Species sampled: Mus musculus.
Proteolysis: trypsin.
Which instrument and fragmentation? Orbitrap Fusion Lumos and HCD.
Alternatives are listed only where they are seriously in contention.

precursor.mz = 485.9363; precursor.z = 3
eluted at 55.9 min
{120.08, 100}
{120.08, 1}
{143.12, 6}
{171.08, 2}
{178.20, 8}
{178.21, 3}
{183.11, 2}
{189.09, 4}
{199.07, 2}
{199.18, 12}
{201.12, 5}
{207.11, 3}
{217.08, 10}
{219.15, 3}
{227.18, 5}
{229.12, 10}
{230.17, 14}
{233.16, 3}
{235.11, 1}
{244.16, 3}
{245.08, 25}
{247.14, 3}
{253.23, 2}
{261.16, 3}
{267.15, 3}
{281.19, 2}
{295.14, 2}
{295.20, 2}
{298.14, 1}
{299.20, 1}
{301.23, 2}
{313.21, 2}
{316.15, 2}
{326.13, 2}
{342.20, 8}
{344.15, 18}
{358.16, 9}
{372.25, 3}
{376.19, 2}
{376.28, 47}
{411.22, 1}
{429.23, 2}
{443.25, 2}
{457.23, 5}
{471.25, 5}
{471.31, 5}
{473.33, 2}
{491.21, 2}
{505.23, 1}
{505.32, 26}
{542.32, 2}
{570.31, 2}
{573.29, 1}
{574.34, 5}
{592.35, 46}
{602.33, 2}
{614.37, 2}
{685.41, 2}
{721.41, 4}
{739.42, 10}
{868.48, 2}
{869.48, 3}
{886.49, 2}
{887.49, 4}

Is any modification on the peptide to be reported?
Yes, the peptide has a TMT 6/10/11-plex tag on K10.

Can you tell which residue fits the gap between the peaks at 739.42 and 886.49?
A residue mass of 147.07, that of phenylalanine (F), matches the observed gap of 147.07.

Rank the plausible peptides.
LLDEVFFSEK(+229.16)
Est. probability: 0.99

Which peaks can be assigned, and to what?
imm(F) 120.08; int. SE-28 189.09; int. SE-18 199.07; a2 199.18; int. LD-28 201.12; int. FS-28 207.11; int. SE 217.08; int. VF-28 219.15; b2 227.18; int. LD 229.12; intact tag 230.17; int. FS 235.11; y2-18^2 244.16; int. DE 245.08; int. VF 247.14; int. FF-28 267.15; int. FF 295.14; int. DEV-18 326.13; b3 342.20; int. DEV 344.15; int. LDE 358.16; int. EVF 376.19; y1 376.28; a4 443.25; int. LDEV 457.23; b4 471.25; int. DEVF 491.21; y2 505.32; a5 542.32; b5 570.31; y3-18 574.34; y3 592.35; y4-18 721.41; y4 739.42; y5-18 868.48; y5 886.49

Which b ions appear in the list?
b2, b3, b4 and b5.